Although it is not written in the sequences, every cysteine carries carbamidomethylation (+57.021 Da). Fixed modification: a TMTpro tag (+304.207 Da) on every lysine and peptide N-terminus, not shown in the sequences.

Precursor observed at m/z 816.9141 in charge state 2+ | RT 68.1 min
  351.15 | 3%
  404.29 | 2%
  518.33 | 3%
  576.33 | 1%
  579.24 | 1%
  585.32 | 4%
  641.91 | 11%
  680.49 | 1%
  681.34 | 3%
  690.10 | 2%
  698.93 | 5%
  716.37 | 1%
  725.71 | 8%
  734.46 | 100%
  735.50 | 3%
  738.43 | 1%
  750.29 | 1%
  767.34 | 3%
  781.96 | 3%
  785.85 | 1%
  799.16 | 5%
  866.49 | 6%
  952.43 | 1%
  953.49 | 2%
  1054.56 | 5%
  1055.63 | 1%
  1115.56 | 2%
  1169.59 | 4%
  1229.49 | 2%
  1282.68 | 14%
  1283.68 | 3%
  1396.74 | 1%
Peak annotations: 351.15 (y(3)), 404.29 (b(1)), 518.33 (b(2)), 579.24 (y(5)), 681.34 (b(3)), 738.43 (b(4)), 767.34 (y(7)), 866.49 (b(5)), 953.49 (b(6)), 1054.56 (b(7)), 1055.63 (b(7) 13C), 1169.59 (b(8)), 1282.68 (b(9)), 1283.68 (b(9) 13C), 1396.74 (b(10))
Top hit: VNYGQSTDINAF
Est. probability: 0.99
Mods: only the fixed ones
Mass error: +1.3 ppm
Backbone bonds with an ion: 10 of 11
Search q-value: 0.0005
Source protein: Prenylcysteine oxidase 1 (PCYOX1, Q9UHG3)
Location: 223-234
Observed mass: 1631.814 Da
Termini: one end was not made by the enzyme
Order not fixed by the main ion series: A11-F12

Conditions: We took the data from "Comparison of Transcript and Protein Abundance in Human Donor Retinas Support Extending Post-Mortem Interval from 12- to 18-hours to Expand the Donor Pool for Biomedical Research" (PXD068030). Sampled organism(s): Homo sapiens. Experimental condition: material: retina (macular punch inferior to fovea); mixed in multiplex: post-mortem interval 12 h and 18 h, 7 donors; fraction: high pH fraction 21% acetonitrile. The protease used was trypsin. Which instrument and fragmentation? Orbitrap Eclipse and CID. The fragment scans are low resolution (about ±0.5 m/z).